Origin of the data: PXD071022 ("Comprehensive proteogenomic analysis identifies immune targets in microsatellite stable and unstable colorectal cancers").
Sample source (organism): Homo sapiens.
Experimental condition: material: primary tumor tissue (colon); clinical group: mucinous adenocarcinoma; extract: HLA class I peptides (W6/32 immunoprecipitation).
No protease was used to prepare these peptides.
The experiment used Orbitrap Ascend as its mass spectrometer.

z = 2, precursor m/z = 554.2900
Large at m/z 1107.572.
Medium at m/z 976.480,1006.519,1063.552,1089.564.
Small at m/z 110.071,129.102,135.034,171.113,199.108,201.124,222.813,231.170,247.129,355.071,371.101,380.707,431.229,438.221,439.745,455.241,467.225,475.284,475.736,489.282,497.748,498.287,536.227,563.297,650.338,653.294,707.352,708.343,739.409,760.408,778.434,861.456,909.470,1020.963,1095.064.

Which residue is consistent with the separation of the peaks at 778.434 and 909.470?
Between the peaks lies a gap of 131.036, matching methionine (M), for which the residue mass is 131.040.

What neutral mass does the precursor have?
1106.565 Da, where the mass equals 2 times (m/z − 1.00728).

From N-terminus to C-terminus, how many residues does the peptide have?
Number of residues: 10.

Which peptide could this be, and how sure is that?
#1 TPMKSSKTDL (confident, 99%)

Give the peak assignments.
171.113 -> a2, 199.108 -> b2, 247.129 -> y2, 380.707 -> b7 2+, 431.229 -> b8 2+, 455.241 -> y8 2+, 563.297 -> y5, 650.338 -> y6, 760.408 -> b7, 778.434 -> y7, 861.456 -> b8, 909.470 -> y8, 976.480 -> b9, 1006.519 -> y9, 1107.572 -> parent

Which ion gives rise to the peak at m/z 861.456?
The signal at m/z 861.456 is annotated b8: the first 8 residues (TPMKSSKT), charge 1+.

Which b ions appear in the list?
b2, b7, b8 and b9.